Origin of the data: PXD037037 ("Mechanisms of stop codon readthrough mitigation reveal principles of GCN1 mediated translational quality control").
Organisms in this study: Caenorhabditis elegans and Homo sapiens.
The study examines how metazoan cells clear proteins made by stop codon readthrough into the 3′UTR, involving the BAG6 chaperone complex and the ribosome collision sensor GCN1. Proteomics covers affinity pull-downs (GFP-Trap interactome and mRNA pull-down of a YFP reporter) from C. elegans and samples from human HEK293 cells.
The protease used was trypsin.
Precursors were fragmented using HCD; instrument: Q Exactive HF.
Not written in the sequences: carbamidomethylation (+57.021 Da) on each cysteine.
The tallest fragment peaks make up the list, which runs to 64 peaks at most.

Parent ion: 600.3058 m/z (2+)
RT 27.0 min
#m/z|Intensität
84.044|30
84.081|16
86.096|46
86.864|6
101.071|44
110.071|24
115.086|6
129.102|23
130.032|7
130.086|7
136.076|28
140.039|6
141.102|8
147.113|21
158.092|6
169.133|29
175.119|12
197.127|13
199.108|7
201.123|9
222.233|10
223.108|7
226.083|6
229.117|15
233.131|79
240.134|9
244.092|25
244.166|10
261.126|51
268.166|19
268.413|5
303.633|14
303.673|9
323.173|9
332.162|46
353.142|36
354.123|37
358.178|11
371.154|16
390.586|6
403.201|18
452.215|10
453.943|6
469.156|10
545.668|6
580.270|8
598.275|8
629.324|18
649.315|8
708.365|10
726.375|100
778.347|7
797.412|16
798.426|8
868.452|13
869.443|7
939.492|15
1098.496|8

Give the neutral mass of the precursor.
The value is 1198.597 Da, the product of (m/z − 1.00728) and 2.

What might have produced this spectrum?
M[Oxidation]LAAAPPQEQK - 0.99

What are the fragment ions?
147.11 -> y1; 629.32 -> y5; 726.38 -> y6; 797.41 -> y7; 868.45 -> y8; 939.49 -> y9; 261.13 -> b2; 332.16 -> b3; 403.20 -> b4; 129.10 -> y1-H2O; 130.09 -> y1-NH3; 708.37 -> y6-H2O; 197.13 -> b2-CH4SO; 268.17 -> b3-CH4SO; 233.13 -> a2; 240.13 -> internal AAP; 323.17 -> internal PPQ; 452.22 -> internal PPQE; 580.27 -> internal PPQEQ; 84.04 -> imm E-H2O; 84.08 -> imm K-NH3; 86.10 -> imm L/I; 101.07 -> imm Q

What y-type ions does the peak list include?
y1, y5, y6, y7, y8 and y9.

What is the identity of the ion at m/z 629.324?
The annotation at m/z 629.324 is y5, which stands for the last 5 residues (PQEQK), charge 1+.